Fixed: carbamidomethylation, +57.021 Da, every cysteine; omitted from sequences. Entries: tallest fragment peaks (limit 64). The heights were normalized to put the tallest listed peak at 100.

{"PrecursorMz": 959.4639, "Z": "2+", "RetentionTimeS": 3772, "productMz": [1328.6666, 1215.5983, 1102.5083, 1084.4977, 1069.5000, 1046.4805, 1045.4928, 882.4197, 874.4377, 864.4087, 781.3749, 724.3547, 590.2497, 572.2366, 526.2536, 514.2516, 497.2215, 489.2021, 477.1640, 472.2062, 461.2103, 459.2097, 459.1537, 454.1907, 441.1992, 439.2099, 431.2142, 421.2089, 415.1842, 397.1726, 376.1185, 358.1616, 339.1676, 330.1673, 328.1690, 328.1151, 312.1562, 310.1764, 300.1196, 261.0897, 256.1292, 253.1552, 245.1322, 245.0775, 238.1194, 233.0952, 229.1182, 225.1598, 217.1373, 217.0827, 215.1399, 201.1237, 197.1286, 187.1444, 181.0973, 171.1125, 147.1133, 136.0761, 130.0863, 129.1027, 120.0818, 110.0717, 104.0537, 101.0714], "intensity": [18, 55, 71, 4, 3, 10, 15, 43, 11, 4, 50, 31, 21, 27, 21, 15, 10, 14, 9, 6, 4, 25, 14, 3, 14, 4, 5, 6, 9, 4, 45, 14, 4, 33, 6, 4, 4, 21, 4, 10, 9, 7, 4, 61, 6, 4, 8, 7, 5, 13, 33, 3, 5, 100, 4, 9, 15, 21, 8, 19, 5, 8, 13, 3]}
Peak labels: y1 147.11, y2 310.18, y4 526.25, y6 724.35, y7 781.37, y8 882.42, y9 1045.49, y10 1102.51, y11 1215.60, y12 1328.67, b2 215.14, b3 330.17, b4 459.21, b5 590.25, y1-H2O 129.10, y1-NH3 130.09, y3-H2O 421.21, y8-H2O 864.41, y10-H2O 1084.50, b2-H2O 197.13, b3-H2O 312.16, b4-H2O 441.20, b5-H2O 572.24, a2 187.14, a4 431.21, LG internal 171.11, ID-CO internal 201.12, SE internal 217.08, MI-CO internal 217.14, ID internal 229.12, EM-CO internal 233.10, TGP-H2O internal 238.12, DE internal 245.08, MI internal 245.13, TGP internal 256.13, EM internal 261.09, IDE internal 358.16, DEM internal 376.12, PTSE internal 415.18, IDEM internal 489.20, immonium M 104.05, immonium Y 136.08
Candidate sequences:
#1 TIDEMILGYTGPTSEYK (prob. 99%)
Mods: none
Precursor error: +2.9 ppm
Explained intensity: 86%
Bonds covered: 13 of 16
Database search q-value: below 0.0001
Neutral mass: 1916.913 Da
Order taken from the database: T1-I2, P12-T13, S14-E15

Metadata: Sample details: material: cell pellet. Peptides were generated by digestion with trypsin. Instrument of acquisition: Q Exactive.